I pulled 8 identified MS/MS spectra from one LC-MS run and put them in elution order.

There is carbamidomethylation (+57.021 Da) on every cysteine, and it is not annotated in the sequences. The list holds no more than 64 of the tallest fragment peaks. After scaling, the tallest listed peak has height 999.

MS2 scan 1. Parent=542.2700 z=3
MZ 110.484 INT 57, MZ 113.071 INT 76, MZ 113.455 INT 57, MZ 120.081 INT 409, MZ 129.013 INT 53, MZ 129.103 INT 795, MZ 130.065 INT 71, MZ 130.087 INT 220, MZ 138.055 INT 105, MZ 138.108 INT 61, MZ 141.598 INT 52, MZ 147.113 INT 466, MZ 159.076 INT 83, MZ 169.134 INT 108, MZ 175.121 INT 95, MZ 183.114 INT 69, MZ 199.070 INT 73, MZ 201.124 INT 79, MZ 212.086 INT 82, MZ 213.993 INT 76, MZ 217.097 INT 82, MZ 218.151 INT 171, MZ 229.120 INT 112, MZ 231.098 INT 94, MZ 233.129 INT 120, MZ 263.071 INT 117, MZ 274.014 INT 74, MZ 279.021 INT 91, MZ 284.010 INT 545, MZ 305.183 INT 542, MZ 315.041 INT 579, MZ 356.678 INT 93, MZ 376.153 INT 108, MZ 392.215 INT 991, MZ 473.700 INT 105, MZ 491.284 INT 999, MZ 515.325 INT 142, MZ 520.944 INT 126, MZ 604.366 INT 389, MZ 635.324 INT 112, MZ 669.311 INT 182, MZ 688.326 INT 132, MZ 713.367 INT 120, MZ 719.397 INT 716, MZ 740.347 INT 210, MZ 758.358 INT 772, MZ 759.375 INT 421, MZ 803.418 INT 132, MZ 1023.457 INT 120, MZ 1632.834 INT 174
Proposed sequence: [Carbamyl]-MVKGMGGAMDLVSSAK
Match confidence: 0.90
Alternative assignments: -
Mods: carbamylation on the N-terminus
Elemental formula: C66H117N19O22S3
Source protein: Succinyl-CoA:3-ketoacid coenzyme A transferase 1, mitochondrial (OXCT1, P55809)
Residues: 419-434
Measured neutral mass: 1623.788 Da
Residues the ladder does not order: M1-M9
Fragment ions:
m/z 129.103: y1-H2O
m/z 130.087: y1-NH3
m/z 147.113: y1
m/z 201.124: y2-NH3
m/z 218.151: y2
m/z 305.183: y3
m/z 392.215: y4
m/z 491.284: y5
m/z 604.366: y6
m/z 719.397: y7

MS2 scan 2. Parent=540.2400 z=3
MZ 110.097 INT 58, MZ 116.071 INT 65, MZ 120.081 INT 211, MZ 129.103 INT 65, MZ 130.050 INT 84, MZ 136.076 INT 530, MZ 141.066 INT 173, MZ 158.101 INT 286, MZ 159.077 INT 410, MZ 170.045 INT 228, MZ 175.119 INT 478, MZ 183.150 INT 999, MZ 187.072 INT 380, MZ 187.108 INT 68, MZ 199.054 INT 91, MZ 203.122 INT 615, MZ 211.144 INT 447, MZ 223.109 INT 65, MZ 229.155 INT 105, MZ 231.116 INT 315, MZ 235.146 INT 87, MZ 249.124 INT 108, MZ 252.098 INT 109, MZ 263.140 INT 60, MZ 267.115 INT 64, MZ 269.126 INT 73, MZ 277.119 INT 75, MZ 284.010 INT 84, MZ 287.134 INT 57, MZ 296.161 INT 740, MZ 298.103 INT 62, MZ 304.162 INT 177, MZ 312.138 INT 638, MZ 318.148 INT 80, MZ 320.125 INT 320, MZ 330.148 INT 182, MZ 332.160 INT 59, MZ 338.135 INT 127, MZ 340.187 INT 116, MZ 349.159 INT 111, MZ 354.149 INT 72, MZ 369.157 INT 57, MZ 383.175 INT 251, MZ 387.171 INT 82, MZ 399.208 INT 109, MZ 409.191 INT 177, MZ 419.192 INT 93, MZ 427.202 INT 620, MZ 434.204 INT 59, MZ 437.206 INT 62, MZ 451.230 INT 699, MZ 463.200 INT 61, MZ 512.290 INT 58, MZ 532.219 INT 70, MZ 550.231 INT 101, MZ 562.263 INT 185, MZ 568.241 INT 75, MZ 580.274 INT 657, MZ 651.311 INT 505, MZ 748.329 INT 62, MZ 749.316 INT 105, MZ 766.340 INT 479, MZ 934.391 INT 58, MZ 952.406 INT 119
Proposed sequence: MVSSYVGEN[Deamidated]AEFER
Match confidence: 0.99
Alternative assignments: -
Mods: deamidation on N9
Elemental formula: C69H103N17O26S
Source protein: Succinyl-CoA:3-ketoacid coenzyme A transferase 1, mitochondrial (OXCT1, P55809)
Residues: 111-124
Measured neutral mass: 1617.698 Da
Residues the ladder does not order: M1-V2, S4-Y5, G7-E8
Fragment ions:
m/z 120.081: Imm-F
m/z 136.076: Imm-Y
m/z 159.077: GE-CO internal
m/z 175.119: y1
m/z 187.072: GE internal
m/z 187.108: VS internal
m/z 203.122: a2
m/z 231.116: b2
m/z 235.146: YV-CO internal
m/z 249.124: EF-CO internal
m/z 263.140: YV internal
m/z 277.119: EF internal
m/z 287.134: y2-NH3
m/z 304.162: y2
m/z 318.148: b3
m/z 320.125: SSY-H2O internal
m/z 338.135: SSY internal
m/z 387.171: b4-H2O
m/z 434.204: y3-NH3
m/z 437.206: VSSY internal
m/z 451.230: y3
m/z 550.231: b5-H2O
m/z 562.263: y4-H2O
m/z 568.241: b5
m/z 580.274: y4
m/z 651.311: y5
m/z 748.329: y6-H2O
m/z 749.316: y6-NH3
m/z 766.340: y6
m/z 934.391: y8-H2O
m/z 952.406: y8

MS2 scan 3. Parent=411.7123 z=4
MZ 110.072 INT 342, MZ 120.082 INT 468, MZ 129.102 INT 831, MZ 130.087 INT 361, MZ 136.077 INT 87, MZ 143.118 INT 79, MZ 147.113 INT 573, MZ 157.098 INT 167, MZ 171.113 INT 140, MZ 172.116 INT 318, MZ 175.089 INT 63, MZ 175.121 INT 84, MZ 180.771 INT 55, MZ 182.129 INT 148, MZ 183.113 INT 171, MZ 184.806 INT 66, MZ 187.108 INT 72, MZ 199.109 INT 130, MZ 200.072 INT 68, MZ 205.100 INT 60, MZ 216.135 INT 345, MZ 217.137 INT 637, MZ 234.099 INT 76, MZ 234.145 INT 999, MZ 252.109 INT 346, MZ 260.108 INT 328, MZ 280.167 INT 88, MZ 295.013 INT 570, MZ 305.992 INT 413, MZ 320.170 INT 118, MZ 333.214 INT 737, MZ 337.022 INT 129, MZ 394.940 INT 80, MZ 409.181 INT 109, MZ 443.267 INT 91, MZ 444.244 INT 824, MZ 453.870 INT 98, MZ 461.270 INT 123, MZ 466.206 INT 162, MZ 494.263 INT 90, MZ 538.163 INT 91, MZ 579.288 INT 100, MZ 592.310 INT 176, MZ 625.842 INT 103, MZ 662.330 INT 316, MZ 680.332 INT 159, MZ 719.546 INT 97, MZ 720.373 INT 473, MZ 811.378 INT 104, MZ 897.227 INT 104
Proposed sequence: GGHVDLTMLGAMQVSK
Match confidence: 0.99
Alternative assignments: -
Mods: none
Elemental formula: C69H118N20O22S2
Source protein: Succinyl-CoA:3-ketoacid coenzyme A transferase 1, mitochondrial (OXCT1, P55809)
Residues: 391-406
Measured neutral mass: 1642.820 Da
Residues the ladder does not order: G1-H3, V4-D5, G10-A11
Fragment ions:
m/z 110.072: Imm-H
m/z 129.102: y1-H2O
m/z 130.087: y1-NH3
m/z 143.118: LG-CO internal
m/z 147.113: y1
m/z 171.113: LG internal
m/z 187.108: VS internal
m/z 216.135: y2-H2O
m/z 234.099: b3-H2O
m/z 234.145: y2
m/z 252.109: b3
m/z 260.108: MQ internal
m/z 333.214: y3
m/z 409.181: GHVD internal
m/z 443.267: y4-H2O
m/z 444.244: y4-NH3
m/z 461.270: y4
m/z 466.206: b5
m/z 579.288: b6
m/z 592.310: y5
m/z 662.330: b7-H2O
m/z 680.332: b7
m/z 720.373: y7
m/z 811.378: b8

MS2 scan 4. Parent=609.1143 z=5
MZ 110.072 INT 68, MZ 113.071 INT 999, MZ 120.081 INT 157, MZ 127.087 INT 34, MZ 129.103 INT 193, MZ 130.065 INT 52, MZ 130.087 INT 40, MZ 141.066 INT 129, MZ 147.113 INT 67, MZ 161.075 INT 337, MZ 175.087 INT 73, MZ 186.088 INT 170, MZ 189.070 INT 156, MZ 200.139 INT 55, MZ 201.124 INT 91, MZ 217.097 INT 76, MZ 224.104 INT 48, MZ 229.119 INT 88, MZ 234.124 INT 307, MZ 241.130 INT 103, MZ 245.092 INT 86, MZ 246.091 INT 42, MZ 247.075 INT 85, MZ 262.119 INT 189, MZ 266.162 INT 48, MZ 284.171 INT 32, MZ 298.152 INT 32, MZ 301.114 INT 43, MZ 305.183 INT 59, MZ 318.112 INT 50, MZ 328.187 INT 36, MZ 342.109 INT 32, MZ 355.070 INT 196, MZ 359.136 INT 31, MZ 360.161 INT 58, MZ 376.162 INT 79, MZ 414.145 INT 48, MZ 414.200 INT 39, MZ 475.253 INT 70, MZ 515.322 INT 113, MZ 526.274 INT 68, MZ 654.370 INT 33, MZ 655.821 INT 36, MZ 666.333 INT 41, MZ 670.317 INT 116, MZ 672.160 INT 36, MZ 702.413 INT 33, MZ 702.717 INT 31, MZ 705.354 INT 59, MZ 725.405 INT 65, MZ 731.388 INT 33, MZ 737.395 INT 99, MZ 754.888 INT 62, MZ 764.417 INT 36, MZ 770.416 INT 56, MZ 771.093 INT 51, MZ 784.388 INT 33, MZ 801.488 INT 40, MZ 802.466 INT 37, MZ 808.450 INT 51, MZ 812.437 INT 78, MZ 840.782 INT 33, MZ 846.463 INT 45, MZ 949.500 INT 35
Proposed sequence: GMGGAMDLVSSAKTKVVVTMEHSAKGNAHK
Match confidence: 0.99
Alternative assignments: -
Mods: none
Elemental formula: C127H217N39O41S3
Source protein: Succinyl-CoA:3-ketoacid coenzyme A transferase 1, mitochondrial (OXCT1, P55809)
Residues: 422-451
Measured neutral mass: 3040.535 Da
Residues the ladder does not order: G1-M2, G4-M6, D7-L8, S10-V16, T19-E21, G26-A28
Fragment ions:
m/z 110.072: Imm-H
m/z 129.103: y1-H2O
m/z 130.087: y1-NH3
m/z 147.113: y1
m/z 161.075: a2
m/z 186.088: GGA internal
m/z 189.070: b2
m/z 246.091: b3
m/z 266.162: y2-H2O
m/z 284.171: y2
m/z 318.112: AMD internal
m/z 328.187: DLV internal
m/z 360.161: MDL internal
m/z 475.253: y9++
m/z 526.274: y5
m/z 654.370: y6
m/z 655.821: y12++
m/z 705.354: y13++
m/z 725.405: y7
m/z 737.395: y21+++
m/z 754.888: y14++
m/z 770.416: y22+++
m/z 812.437: y8
m/z 846.463: y24+++
m/z 949.500: y9

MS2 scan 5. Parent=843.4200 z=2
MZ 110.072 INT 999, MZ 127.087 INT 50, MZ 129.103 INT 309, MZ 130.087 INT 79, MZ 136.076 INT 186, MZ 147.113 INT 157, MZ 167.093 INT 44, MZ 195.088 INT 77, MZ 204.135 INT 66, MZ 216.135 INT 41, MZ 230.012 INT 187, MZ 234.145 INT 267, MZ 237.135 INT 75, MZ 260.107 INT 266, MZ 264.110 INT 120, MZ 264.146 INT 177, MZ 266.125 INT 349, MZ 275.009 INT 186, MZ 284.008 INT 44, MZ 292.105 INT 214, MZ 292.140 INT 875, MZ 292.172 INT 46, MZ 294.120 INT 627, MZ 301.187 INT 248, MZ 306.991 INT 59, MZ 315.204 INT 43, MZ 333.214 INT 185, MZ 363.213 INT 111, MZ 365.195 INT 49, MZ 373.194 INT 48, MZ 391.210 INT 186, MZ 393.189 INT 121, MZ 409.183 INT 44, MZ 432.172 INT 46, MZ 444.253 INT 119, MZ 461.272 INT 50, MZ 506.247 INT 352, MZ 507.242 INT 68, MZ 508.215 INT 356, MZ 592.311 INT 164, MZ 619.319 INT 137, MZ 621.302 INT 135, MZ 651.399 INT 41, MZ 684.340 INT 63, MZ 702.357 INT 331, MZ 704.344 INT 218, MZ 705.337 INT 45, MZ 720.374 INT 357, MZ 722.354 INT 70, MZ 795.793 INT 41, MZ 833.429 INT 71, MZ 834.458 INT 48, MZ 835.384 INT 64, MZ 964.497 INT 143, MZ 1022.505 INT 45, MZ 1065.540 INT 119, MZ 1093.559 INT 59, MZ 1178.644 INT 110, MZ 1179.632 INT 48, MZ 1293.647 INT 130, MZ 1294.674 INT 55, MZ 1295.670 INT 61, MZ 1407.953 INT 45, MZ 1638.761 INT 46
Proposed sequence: [Acetyl]-GGHVDLTMLGAMQVSK
Match confidence: 0.99
Alternative assignments: -
Mods: acetylation on the N-terminus
Elemental formula: C71H120N20O23S2
Source protein: Succinyl-CoA:3-ketoacid coenzyme A transferase 1, mitochondrial (OXCT1, P55809)
Residues: 391-406
Measured neutral mass: 1684.825 Da
Residues the ladder does not order: G1-H3, M8-L9, G10-A11
Fragment ions:
m/z 110.072: Imm-H
m/z 129.103: y1-H2O
m/z 130.087: y1-NH3
m/z 147.113: y1
m/z 167.093: GH-CO internal
m/z 195.088: GH internal
m/z 216.135: y2-H2O
m/z 234.145: y2
m/z 237.135: HV internal
m/z 260.107: MQ internal
m/z 266.125: a3
m/z 294.120: b3
m/z 315.204: y3-H2O
m/z 333.214: y3
m/z 365.195: a4
m/z 393.189: b4
m/z 409.183: GHVD internal
m/z 461.272: y4
m/z 508.215: b5
m/z 592.311: y5
m/z 621.302: b6
m/z 702.357: y7-H2O
m/z 720.374: y7
m/z 722.354: b7
m/z 835.384: b8-H2O
m/z 964.497: y9
m/z 1065.540: y10
m/z 1293.647: y12

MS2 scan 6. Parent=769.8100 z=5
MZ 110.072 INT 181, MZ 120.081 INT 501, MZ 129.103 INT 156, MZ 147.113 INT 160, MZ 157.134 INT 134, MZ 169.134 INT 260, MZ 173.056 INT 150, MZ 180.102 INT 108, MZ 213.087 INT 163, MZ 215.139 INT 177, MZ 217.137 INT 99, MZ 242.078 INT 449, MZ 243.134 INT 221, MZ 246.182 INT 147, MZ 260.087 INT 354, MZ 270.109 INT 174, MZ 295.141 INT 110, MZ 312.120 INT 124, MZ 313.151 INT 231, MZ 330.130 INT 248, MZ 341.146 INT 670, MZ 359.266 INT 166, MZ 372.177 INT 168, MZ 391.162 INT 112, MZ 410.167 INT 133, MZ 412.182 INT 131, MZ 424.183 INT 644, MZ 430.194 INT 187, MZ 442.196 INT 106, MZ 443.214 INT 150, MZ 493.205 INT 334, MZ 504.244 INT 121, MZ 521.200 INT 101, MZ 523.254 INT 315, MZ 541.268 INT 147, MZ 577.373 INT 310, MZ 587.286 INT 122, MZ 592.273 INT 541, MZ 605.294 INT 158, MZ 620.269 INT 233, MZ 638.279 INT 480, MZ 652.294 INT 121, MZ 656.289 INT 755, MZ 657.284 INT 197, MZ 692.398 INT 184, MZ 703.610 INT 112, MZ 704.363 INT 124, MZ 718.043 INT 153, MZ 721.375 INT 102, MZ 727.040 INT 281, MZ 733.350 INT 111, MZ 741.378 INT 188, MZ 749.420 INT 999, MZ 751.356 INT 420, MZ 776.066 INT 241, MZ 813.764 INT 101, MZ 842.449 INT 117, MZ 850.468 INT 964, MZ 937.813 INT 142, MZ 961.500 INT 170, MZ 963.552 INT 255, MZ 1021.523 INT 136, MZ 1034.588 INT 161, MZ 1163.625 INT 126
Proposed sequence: DGSVAIASKPREVREFNGQHFILEEAITGDFALVK with an M+1 precursor
Match confidence: 0.90
Alternative assignments: -
Mods: none
Elemental formula: C172H271N47O53
Source protein: Succinyl-CoA:3-ketoacid coenzyme A transferase 1, mitochondrial (OXCT1, P55809)
Residues: 177-211
Measured neutral mass: 3844.014 Da (M+1 peak)
Residues the ladder does not order: D1-G2, V4-A5, I6-Q19, L23-E24, F31-A32
Fragment ions:
m/z 110.072: Imm-H
m/z 120.081: Imm-F
m/z 129.103: y1-H2O
m/z 147.113: y1
m/z 173.056: b2
m/z 215.139: IT internal
m/z 242.078: b3-H2O
m/z 243.134: LE internal
m/z 246.182: y2
m/z 260.087: b3
m/z 312.120: EEA-H2O internal
m/z 330.130: EEA internal
m/z 341.146: b4-H2O
m/z 359.266: y3
m/z 372.177: LEE internal
m/z 391.162: EFN internal
m/z 412.182: b5-H2O
m/z 430.194: b5
m/z 443.214: LEEA internal
m/z 577.373: y5
m/z 692.398: y6
m/z 727.040: b20+++
m/z 749.420: y7
m/z 776.066: b21+++
m/z 813.764: b22+++
m/z 850.468: y8
m/z 963.552: y9
m/z 1021.523: b19++
m/z 1034.588: y10
m/z 1163.625: y11

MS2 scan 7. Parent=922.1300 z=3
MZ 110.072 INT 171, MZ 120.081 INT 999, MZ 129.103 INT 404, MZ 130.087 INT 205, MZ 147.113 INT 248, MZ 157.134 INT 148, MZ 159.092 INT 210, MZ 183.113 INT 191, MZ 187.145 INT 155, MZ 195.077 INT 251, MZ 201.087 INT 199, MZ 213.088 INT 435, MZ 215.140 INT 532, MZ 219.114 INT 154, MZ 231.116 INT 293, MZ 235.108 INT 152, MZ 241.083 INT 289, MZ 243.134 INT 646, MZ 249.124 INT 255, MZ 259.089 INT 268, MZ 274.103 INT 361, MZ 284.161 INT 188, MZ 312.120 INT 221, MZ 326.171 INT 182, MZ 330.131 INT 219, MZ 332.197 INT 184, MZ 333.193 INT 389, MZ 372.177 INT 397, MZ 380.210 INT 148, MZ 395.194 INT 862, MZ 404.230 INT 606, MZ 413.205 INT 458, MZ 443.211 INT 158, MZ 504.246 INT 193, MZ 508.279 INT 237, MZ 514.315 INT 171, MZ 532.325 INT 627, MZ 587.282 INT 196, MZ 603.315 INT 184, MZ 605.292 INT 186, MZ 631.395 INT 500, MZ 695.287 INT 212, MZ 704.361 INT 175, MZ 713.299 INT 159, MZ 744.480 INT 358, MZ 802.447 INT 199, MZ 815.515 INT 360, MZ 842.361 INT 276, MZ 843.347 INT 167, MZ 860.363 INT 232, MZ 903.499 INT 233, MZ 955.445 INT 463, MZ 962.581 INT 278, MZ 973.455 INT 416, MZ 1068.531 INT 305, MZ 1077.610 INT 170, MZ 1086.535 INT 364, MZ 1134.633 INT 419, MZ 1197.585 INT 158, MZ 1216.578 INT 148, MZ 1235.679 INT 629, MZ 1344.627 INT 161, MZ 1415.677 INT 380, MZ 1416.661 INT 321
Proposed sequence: EFNGQHFILEEAITGDFALVKAWK with an M+1 precursor
Match confidence: 0.90
Alternative assignments: -
Mods: none
Elemental formula: C130H191N31O36
Source protein: Succinyl-CoA:3-ketoacid coenzyme A transferase 1, mitochondrial (OXCT1, P55809)
Residues: 191-214
Measured neutral mass: 2763.368 Da (M+1 peak)
Residues the ladder does not order: E1-H6, A12-I13
Fragment ions:
m/z 110.072: Imm-H
m/z 120.081: Imm-F
m/z 129.103: y1-H2O
m/z 130.087: y1-NH3
m/z 147.113: y1
m/z 159.092: Imm-W
m/z 187.145: IT-CO internal
m/z 201.087: EA internal
m/z 215.140: IT internal
m/z 219.114: FA internal
m/z 243.134: LE internal
m/z 249.124: a2
m/z 274.103: TGD internal
m/z 312.120: EEA-H2O internal
m/z 330.131: EEA internal
m/z 332.197: FAL internal
m/z 333.193: y2
m/z 372.177: LEE internal
m/z 404.230: y3
m/z 514.315: y4-H2O
m/z 532.325: y4
m/z 631.395: y5
m/z 695.287: b6-H2O
m/z 713.299: b6
m/z 744.480: y6
m/z 815.515: y7
m/z 842.361: b7-H2O
m/z 843.347: b7-NH3
m/z 860.363: b7
m/z 955.445: b8-H2O
m/z 962.581: y8
m/z 973.455: b8
m/z 1068.531: b9-H2O
m/z 1077.610: y9
m/z 1086.535: b9
m/z 1134.633: y10
m/z 1235.679: y11
m/z 1344.627: b11

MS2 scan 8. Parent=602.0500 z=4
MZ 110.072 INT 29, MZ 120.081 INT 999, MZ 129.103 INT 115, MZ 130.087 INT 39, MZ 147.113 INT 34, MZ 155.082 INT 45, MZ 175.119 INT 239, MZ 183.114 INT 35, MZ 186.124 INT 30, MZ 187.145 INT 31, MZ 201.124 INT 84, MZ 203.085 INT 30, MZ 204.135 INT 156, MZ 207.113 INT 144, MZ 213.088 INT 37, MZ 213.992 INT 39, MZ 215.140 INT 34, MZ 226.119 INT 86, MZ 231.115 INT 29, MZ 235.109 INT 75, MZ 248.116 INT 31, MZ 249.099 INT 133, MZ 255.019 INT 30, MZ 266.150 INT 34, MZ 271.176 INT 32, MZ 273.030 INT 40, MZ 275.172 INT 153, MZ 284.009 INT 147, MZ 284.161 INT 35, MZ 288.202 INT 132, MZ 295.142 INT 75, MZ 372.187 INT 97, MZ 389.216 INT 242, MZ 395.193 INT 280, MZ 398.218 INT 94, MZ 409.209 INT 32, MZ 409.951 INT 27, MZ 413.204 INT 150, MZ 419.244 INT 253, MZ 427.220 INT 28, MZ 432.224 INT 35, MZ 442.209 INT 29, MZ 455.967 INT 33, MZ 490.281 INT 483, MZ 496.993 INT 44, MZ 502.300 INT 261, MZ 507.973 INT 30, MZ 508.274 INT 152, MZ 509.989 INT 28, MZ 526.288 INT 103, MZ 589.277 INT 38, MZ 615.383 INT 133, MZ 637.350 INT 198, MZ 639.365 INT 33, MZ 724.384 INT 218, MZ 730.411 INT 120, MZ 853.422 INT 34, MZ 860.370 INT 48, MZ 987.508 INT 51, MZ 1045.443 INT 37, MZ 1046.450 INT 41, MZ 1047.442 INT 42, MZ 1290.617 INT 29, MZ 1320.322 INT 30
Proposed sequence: ETVTILPGASFFSSDESFAMIR
Match confidence: 0.90
Alternative assignments: -
Mods: none
Elemental formula: C108H165N25O35S
Source protein: Succinyl-CoA:3-ketoacid coenzyme A transferase 1, mitochondrial (OXCT1, P55809)
Residues: 369-390
Measured neutral mass: 2404.171 Da
Residues the ladder does not order: E1-D15
Fragment ions:
m/z 120.081: Imm-F
m/z 155.082: PG internal
m/z 175.119: y1
m/z 183.114: TV-H2O internal
m/z 187.145: TI-CO internal
m/z 201.124: TV internal
m/z 203.085: AM internal
m/z 207.113: SF-CO internal
m/z 213.088: b2-H2O
m/z 215.140: TI internal
m/z 226.119: PGA internal
m/z 235.109: SF internal
m/z 271.176: y2-NH3
m/z 288.202: y2
m/z 295.142: FF internal
m/z 413.204: b4-H2O
m/z 419.244: y3
m/z 427.220: y7++
m/z 490.281: y4
m/z 526.288: b5-H2O
m/z 637.350: y5
m/z 639.365: b6-H2O
m/z 724.384: y6
m/z 853.422: y7

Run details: Source species: Homo sapiens. The protease used was trypsin. Spectra were acquired by HCD fragmentation.